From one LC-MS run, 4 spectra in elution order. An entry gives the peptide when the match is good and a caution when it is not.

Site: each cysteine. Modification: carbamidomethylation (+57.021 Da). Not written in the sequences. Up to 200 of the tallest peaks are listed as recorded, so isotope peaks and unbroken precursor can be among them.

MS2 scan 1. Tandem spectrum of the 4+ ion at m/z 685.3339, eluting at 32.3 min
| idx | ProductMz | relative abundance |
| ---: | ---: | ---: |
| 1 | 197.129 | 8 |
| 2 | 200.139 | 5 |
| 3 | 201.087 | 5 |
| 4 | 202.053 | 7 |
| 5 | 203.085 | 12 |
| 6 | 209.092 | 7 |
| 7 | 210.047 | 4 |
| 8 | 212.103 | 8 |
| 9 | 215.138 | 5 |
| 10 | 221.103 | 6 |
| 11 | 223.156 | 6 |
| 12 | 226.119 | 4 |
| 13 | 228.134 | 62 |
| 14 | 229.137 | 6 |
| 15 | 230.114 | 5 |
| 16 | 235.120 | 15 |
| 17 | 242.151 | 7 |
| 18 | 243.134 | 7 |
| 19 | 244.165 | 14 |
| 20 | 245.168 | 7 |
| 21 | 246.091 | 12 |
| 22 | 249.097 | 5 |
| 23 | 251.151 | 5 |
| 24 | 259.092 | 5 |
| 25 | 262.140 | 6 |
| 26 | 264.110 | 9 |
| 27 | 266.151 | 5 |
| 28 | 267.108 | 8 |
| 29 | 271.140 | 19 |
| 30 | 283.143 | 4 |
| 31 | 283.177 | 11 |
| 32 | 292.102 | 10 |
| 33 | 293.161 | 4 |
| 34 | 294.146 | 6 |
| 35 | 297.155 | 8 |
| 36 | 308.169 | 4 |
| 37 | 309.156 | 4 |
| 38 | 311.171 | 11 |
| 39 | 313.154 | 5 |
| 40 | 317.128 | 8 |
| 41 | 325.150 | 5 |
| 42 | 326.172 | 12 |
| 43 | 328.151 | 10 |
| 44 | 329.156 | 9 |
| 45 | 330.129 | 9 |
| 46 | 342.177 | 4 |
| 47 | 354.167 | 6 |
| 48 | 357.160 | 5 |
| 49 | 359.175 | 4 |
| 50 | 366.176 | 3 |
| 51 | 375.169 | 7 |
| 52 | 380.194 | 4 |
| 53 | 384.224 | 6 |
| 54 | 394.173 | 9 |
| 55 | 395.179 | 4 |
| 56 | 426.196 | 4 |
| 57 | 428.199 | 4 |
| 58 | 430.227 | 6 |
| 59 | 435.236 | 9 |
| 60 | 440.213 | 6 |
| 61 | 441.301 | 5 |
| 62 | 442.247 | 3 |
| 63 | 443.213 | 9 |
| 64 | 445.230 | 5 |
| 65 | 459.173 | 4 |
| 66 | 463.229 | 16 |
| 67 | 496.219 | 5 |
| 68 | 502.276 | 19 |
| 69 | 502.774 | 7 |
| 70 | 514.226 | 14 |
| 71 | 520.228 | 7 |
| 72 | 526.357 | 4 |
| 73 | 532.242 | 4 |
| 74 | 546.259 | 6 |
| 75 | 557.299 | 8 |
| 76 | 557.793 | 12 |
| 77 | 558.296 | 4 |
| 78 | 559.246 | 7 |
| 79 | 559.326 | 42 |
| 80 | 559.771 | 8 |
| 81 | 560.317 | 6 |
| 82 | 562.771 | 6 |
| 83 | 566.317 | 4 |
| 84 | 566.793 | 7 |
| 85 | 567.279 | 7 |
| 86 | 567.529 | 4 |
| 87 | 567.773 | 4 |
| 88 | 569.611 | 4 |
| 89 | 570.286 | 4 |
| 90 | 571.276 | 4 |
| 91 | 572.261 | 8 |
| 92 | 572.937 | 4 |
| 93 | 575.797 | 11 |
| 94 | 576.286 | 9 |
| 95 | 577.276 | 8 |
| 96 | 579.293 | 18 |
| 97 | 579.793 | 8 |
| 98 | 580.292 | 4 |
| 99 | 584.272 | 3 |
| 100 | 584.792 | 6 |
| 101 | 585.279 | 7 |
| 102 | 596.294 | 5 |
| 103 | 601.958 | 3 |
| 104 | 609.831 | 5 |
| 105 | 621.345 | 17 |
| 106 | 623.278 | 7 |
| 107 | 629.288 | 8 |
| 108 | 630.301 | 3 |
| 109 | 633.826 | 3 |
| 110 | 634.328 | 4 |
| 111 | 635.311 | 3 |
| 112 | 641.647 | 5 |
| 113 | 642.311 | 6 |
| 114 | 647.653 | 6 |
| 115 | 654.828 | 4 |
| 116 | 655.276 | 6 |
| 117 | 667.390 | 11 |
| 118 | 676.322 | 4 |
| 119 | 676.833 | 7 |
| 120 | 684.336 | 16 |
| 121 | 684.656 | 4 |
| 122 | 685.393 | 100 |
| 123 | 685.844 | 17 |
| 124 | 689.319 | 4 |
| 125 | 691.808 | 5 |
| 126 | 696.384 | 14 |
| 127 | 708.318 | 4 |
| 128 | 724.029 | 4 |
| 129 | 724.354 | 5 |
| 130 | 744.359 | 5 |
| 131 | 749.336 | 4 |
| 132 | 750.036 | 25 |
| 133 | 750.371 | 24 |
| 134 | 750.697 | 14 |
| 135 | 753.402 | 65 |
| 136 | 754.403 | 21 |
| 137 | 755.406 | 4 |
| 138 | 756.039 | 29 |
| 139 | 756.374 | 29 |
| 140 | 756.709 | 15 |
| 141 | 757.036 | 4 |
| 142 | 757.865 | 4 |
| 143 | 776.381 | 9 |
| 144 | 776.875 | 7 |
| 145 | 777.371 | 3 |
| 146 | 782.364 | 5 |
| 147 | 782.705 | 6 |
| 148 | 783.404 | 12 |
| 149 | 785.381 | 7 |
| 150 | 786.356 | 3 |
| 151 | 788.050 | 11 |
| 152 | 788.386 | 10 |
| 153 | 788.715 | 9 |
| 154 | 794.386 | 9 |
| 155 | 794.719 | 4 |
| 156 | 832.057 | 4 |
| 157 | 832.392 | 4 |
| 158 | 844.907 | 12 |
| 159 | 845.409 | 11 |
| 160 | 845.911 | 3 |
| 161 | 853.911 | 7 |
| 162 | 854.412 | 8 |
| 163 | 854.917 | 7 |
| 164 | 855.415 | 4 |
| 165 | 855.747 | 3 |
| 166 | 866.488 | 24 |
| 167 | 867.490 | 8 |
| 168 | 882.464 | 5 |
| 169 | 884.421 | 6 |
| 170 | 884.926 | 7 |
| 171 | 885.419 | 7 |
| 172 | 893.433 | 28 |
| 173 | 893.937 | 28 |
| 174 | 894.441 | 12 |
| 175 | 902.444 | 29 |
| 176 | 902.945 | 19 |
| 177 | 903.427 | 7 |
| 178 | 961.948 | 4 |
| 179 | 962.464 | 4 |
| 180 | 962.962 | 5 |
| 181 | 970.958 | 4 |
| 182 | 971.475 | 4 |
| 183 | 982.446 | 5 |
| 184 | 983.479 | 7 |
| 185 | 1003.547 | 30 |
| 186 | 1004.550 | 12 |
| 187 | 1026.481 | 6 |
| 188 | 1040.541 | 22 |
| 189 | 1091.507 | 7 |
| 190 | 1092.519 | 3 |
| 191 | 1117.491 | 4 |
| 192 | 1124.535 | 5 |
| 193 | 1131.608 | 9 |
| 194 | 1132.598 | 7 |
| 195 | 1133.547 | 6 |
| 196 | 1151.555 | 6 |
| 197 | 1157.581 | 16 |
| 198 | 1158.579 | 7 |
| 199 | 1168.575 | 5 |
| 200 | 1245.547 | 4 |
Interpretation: GVAMNPVEHPHGGGNH(+15.99)QHIGHPSTVR
Estimated confidence: 0.60
Peak assignments: y5 = 559.33; y6 = 696.38; y7 = 753.40; y8 = 866.49; y9 = 1003.55; y9 2+ = 502.28; y10 = 1131.61; y15 2+ = 785.38; y16 2+ = 853.91; y16 3+ = 569.61; y17 2+ = 902.44; y17 3+ = 601.96; y18 2+ = 970.96; y18 3+ = 647.65; y21 2+ = 1133.55; y21 3+ = 756.04; b3 = 228.13; b4 = 359.18; b11 2+ = 585.28; b13 2+ = 642.31; y10-H2O 2+ = 557.30; y10-NH3 2+ = 557.79; y11-H2O 2+ = 633.83; y11-NH3 2+ = 634.33; y15-H2O 2+ = 776.38; y16-H2O 2+ = 844.91; y17-H2O 2+ = 893.43; y18-NH3 2+ = 962.46; y19-H2O 2+ = 1026.48; y21-H2O 2+ = 1124.54; b11-H2O = 1151.56; a3 = 200.14; internal PV = 197.13; internal AM = 203.09; internal NP = 212.10; internal HI-CO = 223.16; internal HP = 235.12; internal MN = 246.09; internal EH-H2O = 249.10; internal HI = 251.15; internal EH = 267.11; internal NPV = 311.17; internal AMN = 317.13; internal PVE = 326.17; internal VEH = 366.18; internal NPVE = 440.21; internal HIGH = 445.23; internal PVEH = 463.23; internal PHGGGN = 520.23; b3 M+1 = 229.14; y9 2+ M+1 = 502.77; y10-NH3 2+ M+1 = 558.30; y7 M+1 = 754.40; y7 M+2 = 755.41; y21 3+ M+1 = 756.37; y21 3+ M+2 = 756.71; y15-H2O 2+ M+1 = 776.88; y15-H2O 2+ M+2 = 777.37; y16-H2O 2+ M+1 = 845.41; y16-H2O 2+ M+2 = 845.91; y16 2+ M+1 = 854.41; y16 2+ M+2 = 854.92; y16 2+ M+3 = 855.42; y8 M+1 = 867.49; y17-H2O 2+ M+1 = 893.94; y17-H2O 2+ M+2 = 894.44; y17 2+ M+1 = 902.95; y18-NH3 2+ M+1 = 962.96; y9 M+1 = 1004.55

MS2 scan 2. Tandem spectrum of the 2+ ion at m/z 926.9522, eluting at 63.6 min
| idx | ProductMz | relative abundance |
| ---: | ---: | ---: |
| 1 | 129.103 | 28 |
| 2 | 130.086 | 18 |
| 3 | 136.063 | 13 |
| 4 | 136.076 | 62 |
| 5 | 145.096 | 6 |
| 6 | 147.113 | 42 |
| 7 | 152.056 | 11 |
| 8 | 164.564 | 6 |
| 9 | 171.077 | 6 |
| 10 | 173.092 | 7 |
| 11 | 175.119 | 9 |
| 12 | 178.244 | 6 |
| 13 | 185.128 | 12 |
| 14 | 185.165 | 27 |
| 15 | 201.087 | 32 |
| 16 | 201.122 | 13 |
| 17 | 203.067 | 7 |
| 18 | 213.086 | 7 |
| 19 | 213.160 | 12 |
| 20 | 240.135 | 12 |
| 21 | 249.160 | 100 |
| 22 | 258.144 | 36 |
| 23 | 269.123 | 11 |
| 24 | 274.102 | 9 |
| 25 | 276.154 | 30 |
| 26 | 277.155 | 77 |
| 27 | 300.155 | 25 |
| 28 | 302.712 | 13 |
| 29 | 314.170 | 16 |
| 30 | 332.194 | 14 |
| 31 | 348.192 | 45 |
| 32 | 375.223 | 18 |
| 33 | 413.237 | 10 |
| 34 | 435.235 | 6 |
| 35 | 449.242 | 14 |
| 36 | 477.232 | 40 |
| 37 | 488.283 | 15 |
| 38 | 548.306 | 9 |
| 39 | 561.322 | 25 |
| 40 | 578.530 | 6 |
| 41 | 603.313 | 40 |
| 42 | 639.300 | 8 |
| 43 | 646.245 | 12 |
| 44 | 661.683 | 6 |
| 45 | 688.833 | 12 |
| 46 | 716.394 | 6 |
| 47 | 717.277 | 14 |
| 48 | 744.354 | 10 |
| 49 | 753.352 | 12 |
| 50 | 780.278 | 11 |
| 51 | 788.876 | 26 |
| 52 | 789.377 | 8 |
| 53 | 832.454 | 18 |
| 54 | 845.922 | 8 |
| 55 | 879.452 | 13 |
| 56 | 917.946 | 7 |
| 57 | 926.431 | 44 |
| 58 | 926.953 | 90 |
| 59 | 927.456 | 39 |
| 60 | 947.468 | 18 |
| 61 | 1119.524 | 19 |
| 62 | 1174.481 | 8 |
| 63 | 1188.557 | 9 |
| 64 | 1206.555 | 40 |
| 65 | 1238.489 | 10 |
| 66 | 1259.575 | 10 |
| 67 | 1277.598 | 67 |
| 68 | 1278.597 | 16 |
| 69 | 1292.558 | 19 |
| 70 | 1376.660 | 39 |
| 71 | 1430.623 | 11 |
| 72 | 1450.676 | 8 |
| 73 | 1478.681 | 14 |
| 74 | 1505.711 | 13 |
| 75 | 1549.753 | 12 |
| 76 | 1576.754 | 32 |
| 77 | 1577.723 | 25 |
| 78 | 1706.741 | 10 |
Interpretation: YLAEVASGDDRN(+0.98)SVVEK
Estimated confidence: 0.99
Share of listed intensity explained: 74%
Peak assignments: y1 = 147.11; y2 = 276.15; y3 = 375.22; y5 = 561.32; y7 = 832.45; y8 = 947.47; y10 = 1119.52; y11 = 1206.56; y12 = 1277.60; y12 2+ = 639.30; y13 = 1376.66; y13 2+ = 688.83; y14 = 1505.71; y14 2+ = 753.35; y15 = 1576.75; y15 2+ = 788.88; b2 = 277.16; b3 = 348.19; b4 = 477.23; b12 = 1292.56; b14 = 1478.68; b15 = 1577.72; y1-H2O = 129.10; y1-NH3 = 130.09; y2-H2O = 258.14; y11-H2O = 1188.56; y12-H2O = 1259.58; y14-H2O 2+ = 744.35; a2 = 249.16; a14 = 1450.68; a15 = 1549.75; p-H2O 2+ = 917.95; p 2+ = 926.95; internal AE-CO = 173.09; internal LA = 185.13; internal AE = 201.09; internal N(+0.98)S = 203.07; internal AEV = 300.16; internal LAE = 314.17; internal LAEV = 413.24; imm(Y) = 136.08; y15 2+ M+1 = 789.38; p 2+ M+1 = 927.46; y12 M+1 = 1278.60

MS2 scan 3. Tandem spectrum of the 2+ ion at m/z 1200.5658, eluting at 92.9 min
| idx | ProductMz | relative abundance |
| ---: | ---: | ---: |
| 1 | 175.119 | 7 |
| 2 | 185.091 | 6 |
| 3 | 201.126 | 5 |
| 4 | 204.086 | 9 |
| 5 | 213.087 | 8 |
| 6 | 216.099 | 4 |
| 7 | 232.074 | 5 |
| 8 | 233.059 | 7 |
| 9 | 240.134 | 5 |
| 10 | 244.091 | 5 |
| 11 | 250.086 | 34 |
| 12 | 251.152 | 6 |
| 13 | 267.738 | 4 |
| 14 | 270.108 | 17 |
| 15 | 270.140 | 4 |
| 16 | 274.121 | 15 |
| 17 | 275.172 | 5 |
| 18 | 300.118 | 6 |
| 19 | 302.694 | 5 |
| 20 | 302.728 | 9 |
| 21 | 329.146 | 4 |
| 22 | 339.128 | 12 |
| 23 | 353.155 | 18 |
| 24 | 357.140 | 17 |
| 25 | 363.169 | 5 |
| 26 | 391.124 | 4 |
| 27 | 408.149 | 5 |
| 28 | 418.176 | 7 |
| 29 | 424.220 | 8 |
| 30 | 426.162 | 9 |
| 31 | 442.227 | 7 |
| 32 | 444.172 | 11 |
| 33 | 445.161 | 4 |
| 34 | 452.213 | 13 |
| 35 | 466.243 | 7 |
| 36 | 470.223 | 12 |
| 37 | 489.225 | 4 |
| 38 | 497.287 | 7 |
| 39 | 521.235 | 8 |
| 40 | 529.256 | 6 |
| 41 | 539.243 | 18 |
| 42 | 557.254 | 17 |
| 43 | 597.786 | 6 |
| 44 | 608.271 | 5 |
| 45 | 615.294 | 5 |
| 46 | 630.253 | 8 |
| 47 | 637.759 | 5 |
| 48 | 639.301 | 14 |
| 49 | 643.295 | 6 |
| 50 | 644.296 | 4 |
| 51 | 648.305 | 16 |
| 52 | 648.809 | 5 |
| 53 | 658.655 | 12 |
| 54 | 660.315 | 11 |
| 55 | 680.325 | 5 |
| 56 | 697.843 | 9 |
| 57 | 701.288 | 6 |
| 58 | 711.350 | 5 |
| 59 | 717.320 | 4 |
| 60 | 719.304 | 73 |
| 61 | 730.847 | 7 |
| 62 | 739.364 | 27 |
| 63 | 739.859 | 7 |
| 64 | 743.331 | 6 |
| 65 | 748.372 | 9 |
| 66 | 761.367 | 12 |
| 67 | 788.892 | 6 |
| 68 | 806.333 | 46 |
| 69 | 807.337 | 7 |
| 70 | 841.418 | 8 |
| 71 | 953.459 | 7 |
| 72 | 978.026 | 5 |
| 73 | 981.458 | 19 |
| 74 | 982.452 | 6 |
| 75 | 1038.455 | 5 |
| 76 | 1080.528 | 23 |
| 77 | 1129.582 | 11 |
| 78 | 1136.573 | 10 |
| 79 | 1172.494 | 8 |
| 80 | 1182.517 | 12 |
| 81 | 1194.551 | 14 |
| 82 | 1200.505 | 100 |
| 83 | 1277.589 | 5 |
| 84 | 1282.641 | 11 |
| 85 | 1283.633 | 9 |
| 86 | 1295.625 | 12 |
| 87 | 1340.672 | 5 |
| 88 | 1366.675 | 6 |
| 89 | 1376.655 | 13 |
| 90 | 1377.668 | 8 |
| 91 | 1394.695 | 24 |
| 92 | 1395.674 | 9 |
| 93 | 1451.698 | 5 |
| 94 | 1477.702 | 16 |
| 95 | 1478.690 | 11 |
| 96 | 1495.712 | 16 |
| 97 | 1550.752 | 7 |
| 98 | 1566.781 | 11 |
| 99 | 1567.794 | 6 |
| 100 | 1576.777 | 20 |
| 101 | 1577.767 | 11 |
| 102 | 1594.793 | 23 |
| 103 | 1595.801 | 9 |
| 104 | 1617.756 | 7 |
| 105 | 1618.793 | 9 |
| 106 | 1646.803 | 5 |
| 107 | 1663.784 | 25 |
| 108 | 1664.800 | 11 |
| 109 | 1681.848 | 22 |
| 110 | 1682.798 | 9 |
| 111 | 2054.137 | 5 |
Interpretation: TNHIGHTGYVNTVTVSPDGSLCA
Estimated confidence: 0.99
Share of listed intensity explained: 54%
Peak assignments: y2 = 250.09; y3 = 363.17; y7 = 719.30; y8 = 806.33; b2 = 216.10; b3 = 353.16; b4 = 466.24; b6 = 660.32; b7 = 761.37; b9 = 981.46; b10 = 1080.53; b11 = 1194.55; b11 2+ = 597.79; b12 = 1295.63; b12 2+ = 648.31; b13 = 1394.70; b13 2+ = 697.84; b14 = 1495.71; b14 2+ = 748.37; b15 = 1594.79; b16 = 1681.85; b16 2+ = 841.42; y2-H2O = 232.07; y7-H2O = 701.29; b6-NH3 = 643.30; b12-H2O = 1277.59; b12-H2O 2+ = 639.30; b13-H2O = 1376.66; b14-H2O = 1477.70; b14-H2O 2+ = 739.36; b15-H2O = 1576.78; b15-H2O 2+ = 788.89; a9 = 953.46; internal SP = 185.09; internal PD = 213.09; internal HI = 251.15; internal PDG = 270.11; internal LC = 274.12; internal SPD = 300.12; internal SPDG = 357.14; internal GSLC = 418.18; internal PDGSL = 470.22; internal PDGSLC = 630.25; b6-NH3 M+1 = 644.30; b12 2+ M+1 = 648.81; b14-H2O 2+ M+1 = 739.86; y8 M+1 = 807.34; b9 M+1 = 982.45; b13-H2O M+1 = 1377.67; b15 M+1 = 1595.80

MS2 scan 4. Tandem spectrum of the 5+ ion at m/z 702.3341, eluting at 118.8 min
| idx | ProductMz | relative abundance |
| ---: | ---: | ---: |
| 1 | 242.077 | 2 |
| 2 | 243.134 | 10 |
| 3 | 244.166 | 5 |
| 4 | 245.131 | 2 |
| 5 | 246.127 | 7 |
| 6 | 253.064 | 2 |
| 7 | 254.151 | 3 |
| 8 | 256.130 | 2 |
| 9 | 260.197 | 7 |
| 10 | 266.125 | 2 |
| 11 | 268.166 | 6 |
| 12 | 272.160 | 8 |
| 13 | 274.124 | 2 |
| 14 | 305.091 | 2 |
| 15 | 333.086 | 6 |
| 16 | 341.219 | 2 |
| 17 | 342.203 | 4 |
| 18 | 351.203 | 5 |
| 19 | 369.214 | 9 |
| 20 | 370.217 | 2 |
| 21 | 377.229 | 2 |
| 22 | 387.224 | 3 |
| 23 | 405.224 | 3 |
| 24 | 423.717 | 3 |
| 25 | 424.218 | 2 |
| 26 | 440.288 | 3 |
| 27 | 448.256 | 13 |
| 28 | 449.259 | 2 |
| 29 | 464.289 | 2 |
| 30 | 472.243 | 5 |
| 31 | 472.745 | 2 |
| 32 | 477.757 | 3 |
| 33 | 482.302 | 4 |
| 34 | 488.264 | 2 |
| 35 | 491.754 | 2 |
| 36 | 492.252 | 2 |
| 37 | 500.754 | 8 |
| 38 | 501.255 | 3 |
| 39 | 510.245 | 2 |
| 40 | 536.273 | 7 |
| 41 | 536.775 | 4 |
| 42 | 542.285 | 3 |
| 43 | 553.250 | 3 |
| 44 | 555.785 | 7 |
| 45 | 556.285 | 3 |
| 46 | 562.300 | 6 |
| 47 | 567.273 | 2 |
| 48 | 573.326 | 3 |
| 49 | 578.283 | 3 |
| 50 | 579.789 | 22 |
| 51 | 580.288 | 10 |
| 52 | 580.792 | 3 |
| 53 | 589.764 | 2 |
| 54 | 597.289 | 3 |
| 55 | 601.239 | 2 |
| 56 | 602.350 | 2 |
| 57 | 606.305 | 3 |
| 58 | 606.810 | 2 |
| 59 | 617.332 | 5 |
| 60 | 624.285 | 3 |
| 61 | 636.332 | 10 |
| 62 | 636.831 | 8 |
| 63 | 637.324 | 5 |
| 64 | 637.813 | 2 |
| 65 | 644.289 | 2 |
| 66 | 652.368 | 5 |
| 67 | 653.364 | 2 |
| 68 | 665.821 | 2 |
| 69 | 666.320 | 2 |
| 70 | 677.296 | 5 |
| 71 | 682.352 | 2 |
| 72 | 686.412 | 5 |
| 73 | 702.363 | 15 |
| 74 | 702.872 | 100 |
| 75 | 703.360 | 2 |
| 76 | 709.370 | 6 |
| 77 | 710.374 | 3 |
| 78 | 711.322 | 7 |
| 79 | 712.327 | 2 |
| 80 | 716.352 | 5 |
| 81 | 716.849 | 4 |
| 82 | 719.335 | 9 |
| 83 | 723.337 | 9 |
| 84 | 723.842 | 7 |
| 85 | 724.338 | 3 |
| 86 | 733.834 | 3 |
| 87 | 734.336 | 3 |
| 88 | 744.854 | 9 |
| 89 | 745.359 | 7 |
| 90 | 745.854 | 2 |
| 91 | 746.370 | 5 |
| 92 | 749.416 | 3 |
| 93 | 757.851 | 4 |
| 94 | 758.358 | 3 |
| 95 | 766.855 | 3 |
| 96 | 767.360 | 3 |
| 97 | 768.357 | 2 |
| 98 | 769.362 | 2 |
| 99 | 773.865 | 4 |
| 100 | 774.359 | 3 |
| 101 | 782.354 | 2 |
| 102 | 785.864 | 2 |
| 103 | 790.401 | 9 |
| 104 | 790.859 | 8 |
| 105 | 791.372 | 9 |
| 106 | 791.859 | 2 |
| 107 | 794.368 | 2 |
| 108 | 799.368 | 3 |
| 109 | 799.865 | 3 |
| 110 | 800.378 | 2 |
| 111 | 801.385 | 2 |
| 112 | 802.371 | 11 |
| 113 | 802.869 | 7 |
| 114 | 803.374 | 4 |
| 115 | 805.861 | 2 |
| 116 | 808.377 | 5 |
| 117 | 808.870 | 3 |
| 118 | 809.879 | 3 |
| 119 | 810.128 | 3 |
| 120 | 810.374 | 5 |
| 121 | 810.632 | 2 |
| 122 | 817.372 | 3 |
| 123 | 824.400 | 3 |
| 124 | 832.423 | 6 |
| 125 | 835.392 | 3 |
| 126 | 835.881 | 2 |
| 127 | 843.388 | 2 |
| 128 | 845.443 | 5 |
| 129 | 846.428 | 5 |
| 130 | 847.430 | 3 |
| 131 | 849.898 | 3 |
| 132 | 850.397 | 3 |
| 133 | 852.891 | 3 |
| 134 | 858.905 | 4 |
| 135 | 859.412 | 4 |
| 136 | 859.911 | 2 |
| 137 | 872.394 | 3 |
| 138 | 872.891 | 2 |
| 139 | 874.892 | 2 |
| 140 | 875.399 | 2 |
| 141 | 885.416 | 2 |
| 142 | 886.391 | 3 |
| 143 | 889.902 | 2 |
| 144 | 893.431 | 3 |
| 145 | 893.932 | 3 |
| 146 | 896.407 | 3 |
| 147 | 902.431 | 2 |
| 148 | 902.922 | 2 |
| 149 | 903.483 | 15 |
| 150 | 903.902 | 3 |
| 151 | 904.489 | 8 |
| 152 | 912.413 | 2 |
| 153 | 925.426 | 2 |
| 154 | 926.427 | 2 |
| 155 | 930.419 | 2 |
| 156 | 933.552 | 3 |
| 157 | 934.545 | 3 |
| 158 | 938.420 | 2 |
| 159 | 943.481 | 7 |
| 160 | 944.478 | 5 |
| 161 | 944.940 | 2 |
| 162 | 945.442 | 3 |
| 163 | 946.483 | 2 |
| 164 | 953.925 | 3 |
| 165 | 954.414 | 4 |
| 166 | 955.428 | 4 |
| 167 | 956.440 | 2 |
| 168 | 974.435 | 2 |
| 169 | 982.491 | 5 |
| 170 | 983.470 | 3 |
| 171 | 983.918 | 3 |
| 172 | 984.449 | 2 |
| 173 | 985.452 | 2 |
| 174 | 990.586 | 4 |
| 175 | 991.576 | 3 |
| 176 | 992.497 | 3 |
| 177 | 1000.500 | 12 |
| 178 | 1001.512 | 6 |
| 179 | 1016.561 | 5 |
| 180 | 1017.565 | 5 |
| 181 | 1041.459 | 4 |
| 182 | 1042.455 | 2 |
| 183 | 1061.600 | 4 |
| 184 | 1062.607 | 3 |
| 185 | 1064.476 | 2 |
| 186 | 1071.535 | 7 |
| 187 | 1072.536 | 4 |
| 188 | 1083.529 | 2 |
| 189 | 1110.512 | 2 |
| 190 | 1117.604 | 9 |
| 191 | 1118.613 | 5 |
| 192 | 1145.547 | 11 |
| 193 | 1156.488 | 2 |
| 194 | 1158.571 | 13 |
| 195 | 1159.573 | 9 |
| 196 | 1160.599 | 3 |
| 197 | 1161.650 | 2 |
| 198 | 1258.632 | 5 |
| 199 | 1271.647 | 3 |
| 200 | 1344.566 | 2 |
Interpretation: GLTPGLHGFHVHQYGDSTN(+0.98)GCISAGPHFNPFGK
Estimated confidence: 0.98
Share of listed intensity explained: 34%
Peak assignments: y3 = 351.20; y4 = 448.26; y5 = 562.30; y6 = 709.37; y7 = 846.43; y7 2+ = 423.72; y8 = 943.48; y8 2+ = 472.24; y9 = 1000.50; y9 2+ = 500.75; y10 = 1071.54; y10 2+ = 536.27; y11 = 1158.57; y11 2+ = 579.79; y12 = 1271.65; y12 2+ = 636.33; y13 2+ = 716.35; y14 2+ = 744.85; y15 2+ = 802.37; y16 2+ = 852.89; y17 2+ = 896.41; y18 2+ = 953.93; b3 = 272.16; b4 = 369.21; b17 2+ = 902.43; y9-NH3 = 983.47; b3-H2O = 254.15; b13-H2O 2+ = 682.35; b17-H2O 2+ = 893.43; a3 = 244.17; a4 = 341.22; internal TPG = 256.13; internal PGL = 268.17; internal N(+0.98)GC = 333.09; internal PGLH = 405.22; b4 M+1 = 370.22; y7 2+ M+1 = 424.22; y4 M+1 = 449.26; y8 2+ M+1 = 472.75; y9 2+ M+1 = 501.26; y10 2+ M+1 = 536.78; y11 2+ M+1 = 580.29; y11 2+ M+2 = 580.79; y12 2+ M+1 = 636.83; y6 M+1 = 710.37; y13 2+ M+1 = 716.85; y14 2+ M+1 = 745.36; y14 2+ M+2 = 745.85; y15 2+ M+1 = 802.87; y15 2+ M+2 = 803.37; y7 M+1 = 847.43; b17-H2O 2+ M+1 = 893.93; y8 M+1 = 944.48; y9 M+1 = 1001.51; y10 M+1 = 1072.54; y11 M+1 = 1159.57

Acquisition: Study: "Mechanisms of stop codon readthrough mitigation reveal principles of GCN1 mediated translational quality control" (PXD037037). Species listed for the study: Caenorhabditis elegans and Homo sapiens. The sample was digested using trypsin. Note that the data were acquired on Q Exactive HF with HCD fragmentation.